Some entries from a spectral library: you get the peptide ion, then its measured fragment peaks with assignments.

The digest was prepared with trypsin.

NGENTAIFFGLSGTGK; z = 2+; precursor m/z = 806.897
<mz>199.089</mz><i>5</i>
<mz>262.115</mz><i>14</i>
<mz>262.148</mz><i>18</i>
<mz>315.138</mz><i>5</i>
<mz>327.131</mz><i>5</i>
<mz>362.225</mz><i>4</i>
<mz>386.178</mz><i>5</i>
<mz>410.159</mz><i>6</i>
<mz>413.143</mz><i>4</i>
<mz>449.229</mz><i>24</i> y5
<mz>477.241</mz><i>7</i>
<mz>499.229</mz><i>5</i>
<mz>499.248</mz><i>8</i>
<mz>516.198</mz><i>15</i> b5
<mz>541.228</mz><i>8</i>
<mz>552.200</mz><i>11</i>
<mz>560.313</mz><i>5</i>
<mz>562.318</mz><i>7</i> y6
<mz>562.740</mz><i>5</i>
<mz>569.231</mz><i>10</i> b6-H2O
<mz>570.208</mz><i>14</i> b6-NH3
<mz>587.234</mz><i>20</i> b6
<mz>597.785</mz><i>5</i>
<mz>605.287</mz><i>10</i>
<mz>619.338</mz><i>32</i> y7
<mz>625.285</mz><i>4</i>
<mz>641.217</mz><i>5</i>
<mz>672.323</mz><i>7</i>
<mz>682.309</mz><i>12</i> b7-H2O
<mz>683.290</mz><i>6</i> b7-NH3
<mz>700.328</mz><i>18</i> b7
<mz>720.829</mz><i>4</i>
<mz>728.309</mz><i>5</i>
<mz>732.244</mz><i>4</i>
<mz>752.332</mz><i>5</i>
<mz>753.423</mz><i>4</i>
<mz>761.431</mz><i>6</i>
<mz>766.380</mz><i>7</i>
<mz>766.407</mz><i>22</i> y8
<mz>774.863</mz><i>5</i>
<mz>789.367</mz><i>11</i>
<mz>789.831</mz><i>6</i>
<mz>797.384</mz><i>45</i>
<mz>798.354</mz><i>4</i>
<mz>799.330</mz><i>4</i>
<mz>847.393</mz><i>7</i> b8
<mz>866.444</mz><i>6</i>
<mz>901.079</mz><i>4</i>
<mz>908.508</mz><i>7</i>
<mz>913.471</mz><i>37</i> y9
<mz>995.470</mz><i>9</i>
<mz>1026.561</mz><i>22</i> y10
<mz>1078.031</mz><i>5</i>
<mz>1097.598</mz><i>16</i> y11
<mz>1173.602</mz><i>5</i>
<mz>1293.676</mz><i>12</i>
<mz>1295.643</mz><i>4</i> y13-NH3
<mz>1423.671</mz><i>12</i>
<mz>1498.745</mz><i>16</i> y15
<mz>1594.769</mz><i>82</i>
<mz>1611.692</mz><i>9</i>
<mz>1611.786</mz><i>100</i>
<mz>1613.696</mz><i>15</i>
<mz>1614.807</mz><i>30</i>
Chance of being right: 99%

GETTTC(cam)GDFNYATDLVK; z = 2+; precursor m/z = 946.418
<mz>244.087</mz><i>3</i>
<mz>287.138</mz><i>3</i>
<mz>344.141</mz><i>2</i>
<mz>354.146</mz><i>4</i>
<mz>356.189</mz><i>3</i>
<mz>359.247</mz><i>4</i>
<mz>359.259</mz><i>3</i> y3
<mz>371.150</mz><i>9</i> b4-H2O
<mz>389.162</mz><i>5</i> b4
<mz>401.200</mz><i>3</i> int(ATDL)
<mz>411.144</mz><i>2</i>
<mz>428.172</mz><i>3</i>
<mz>432.200</mz><i>3</i>
<mz>436.189</mz><i>3</i>
<mz>446.161</mz><i>4</i>
<mz>454.184</mz><i>6</i>
<mz>454.209</mz><i>3</i>
<mz>472.192</mz><i>17</i>
<mz>474.293</mz><i>5</i> y4
<mz>490.211</mz><i>5</i> b5
<mz>501.248</mz><i>2</i>
<mz>575.329</mz><i>22</i> y5
<mz>616.247</mz><i>3</i>
<mz>632.224</mz><i>5</i> b6-H2O
<mz>645.225</mz><i>3</i>
<mz>646.372</mz><i>18</i> y6
<mz>647.280</mz><i>3</i>
<mz>650.223</mz><i>2</i>
<mz>650.251</mz><i>6</i> b6
<mz>651.235</mz><i>4</i>
<mz>674.759</mz><i>2</i>
<mz>679.213</mz><i>2</i>
<mz>701.827</mz><i>3</i> y12++
<mz>702.310</mz><i>3</i>
<mz>707.247</mz><i>4</i>
<mz>745.599</mz><i>4</i>
<mz>752.323</mz><i>3</i>
<mz>789.337</mz><i>3</i>
<mz>794.361</mz><i>6</i> y14-NH3++
<mz>802.865</mz><i>8</i> y14++
<mz>804.281</mz><i>3</i> b8-H2O
<mz>809.437</mz><i>4</i> y7
<mz>822.297</mz><i>5</i> b8
<mz>825.297</mz><i>3</i>
<mz>853.391</mz><i>4</i> y15++
<mz>873.369</mz><i>2</i>
<mz>894.961</mz><i>2</i>
<mz>909.392</mz><i>3</i> y16-NH3++
<mz>915.409</mz><i>4</i>
<mz>915.895</mz><i>2</i>
<mz>918.410</mz><i>3</i>
<mz>924.464</mz><i>2</i>
<mz>928.410</mz><i>3</i>
<mz>930.396</mz><i>3</i>
<mz>937.901</mz><i>3</i> precursor-NH3++
<mz>1080.460</mz><i>3</i>
<mz>1085.401</mz><i>3</i>
<mz>1242.605</mz><i>2</i> y11
<mz>1248.472</mz><i>2</i>
<mz>1503.678</mz><i>13</i> y13
<mz>1872.832</mz><i>22</i>
<mz>1889.994</mz><i>17</i>
<mz>1891.830</mz><i>100</i> precursor
<mz>1891.994</mz><i>14</i>
Chance of being right: 99%

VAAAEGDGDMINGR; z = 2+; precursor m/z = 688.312
<mz>245.091</mz><i>54</i>
<mz>314.191</mz><i>29</i>
<mz>346.179</mz><i>58</i> y3
<mz>370.206</mz><i>82</i>
<mz>382.196</mz><i>56</i>
<mz>459.270</mz><i>24</i> y4
<mz>481.234</mz><i>39</i> b6-H2O
<mz>484.180</mz><i>49</i>
<mz>499.249</mz><i>33</i> b6
<mz>523.692</mz><i>77</i>
<mz>590.302</mz><i>15</i> y5
<mz>591.188</mz><i>27</i>
<mz>594.256</mz><i>52</i> y12-H2O++
<mz>603.258</mz><i>48</i> y12++
<mz>617.229</mz><i>39</i>
<mz>620.759</mz><i>25</i>
<mz>623.258</mz><i>92</i>
<mz>624.727</mz><i>29</i>
<mz>640.956</mz><i>57</i>
<mz>670.315</mz><i>68</i>
<mz>679.308</mz><i>51</i> precursor-H2O++
<mz>682.336</mz><i>58</i>
<mz>715.354</mz><i>40</i>
<mz>719.796</mz><i>39</i>
<mz>726.283</mz><i>75</i>
<mz>745.322</mz><i>38</i> y7-NH3
<mz>759.326</mz><i>23</i>
<mz>768.852</mz><i>62</i>
<mz>787.320</mz><i>76</i>
<mz>863.378</mz><i>16</i>
<mz>917.354</mz><i>33</i> b10
<mz>918.468</mz><i>18</i>
<mz>926.436</mz><i>56</i>
<mz>932.375</mz><i>62</i>
<mz>934.360</mz><i>61</i>
<mz>934.389</mz><i>56</i>
<mz>934.414</mz><i>48</i> y9
<mz>935.406</mz><i>100</i>
<mz>1004.471</mz><i>25</i>
<mz>1017.499</mz><i>51</i>
<mz>1030.459</mz><i>38</i> b11
<mz>1035.411</mz><i>29</i>
<mz>1063.451</mz><i>58</i> y10
<mz>1135.461</mz><i>53</i>
<mz>1154.421</mz><i>33</i>
Chance of being right: 99%